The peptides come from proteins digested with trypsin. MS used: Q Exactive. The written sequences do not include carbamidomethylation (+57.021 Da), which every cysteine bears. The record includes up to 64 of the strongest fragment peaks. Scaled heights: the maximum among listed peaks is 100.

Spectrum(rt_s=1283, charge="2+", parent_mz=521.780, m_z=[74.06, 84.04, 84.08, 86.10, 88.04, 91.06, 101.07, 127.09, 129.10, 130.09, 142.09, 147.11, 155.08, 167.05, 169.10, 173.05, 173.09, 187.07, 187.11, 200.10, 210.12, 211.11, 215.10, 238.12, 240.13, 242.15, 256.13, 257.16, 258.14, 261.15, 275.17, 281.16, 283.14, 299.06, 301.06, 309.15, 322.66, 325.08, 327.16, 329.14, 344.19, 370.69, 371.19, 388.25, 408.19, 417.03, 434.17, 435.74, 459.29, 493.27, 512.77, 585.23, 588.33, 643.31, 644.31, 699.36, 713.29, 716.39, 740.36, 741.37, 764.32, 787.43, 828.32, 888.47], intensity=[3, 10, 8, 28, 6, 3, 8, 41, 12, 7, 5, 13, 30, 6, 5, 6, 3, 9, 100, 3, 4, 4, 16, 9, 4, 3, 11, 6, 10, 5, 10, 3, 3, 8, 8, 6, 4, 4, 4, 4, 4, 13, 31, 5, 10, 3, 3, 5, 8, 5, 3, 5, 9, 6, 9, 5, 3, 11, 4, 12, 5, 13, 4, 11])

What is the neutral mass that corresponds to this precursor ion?
In daltons, 1041.545, from (m/z − 1.00728) × 2.

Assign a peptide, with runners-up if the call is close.
GPTAQEAIQK
Conf.: almost certain

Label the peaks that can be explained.
127.09 a2, 155.08 b2, 86.10 imm. L/I, 147.11 y1, 787.43 y7, 129.10 y1-18, 256.13 b3, 716.39 y6, 888.47 y8, 258.14 y2-17, 84.04 imm. E-18, 275.17 y2, 238.12 b3-18, 588.33 y5, 101.07 imm. Q, 459.29 y4, 84.08 imm. K-17, 130.09 y1-17, 309.15 b4-18, 257.16 y2-18, 493.27 y9^2, 435.74 y8-18^2, 699.36 y6-17, 388.25 y3, 329.14 int(AQE), 327.16 b4, 512.77 precursor-18^2, 74.06 imm. T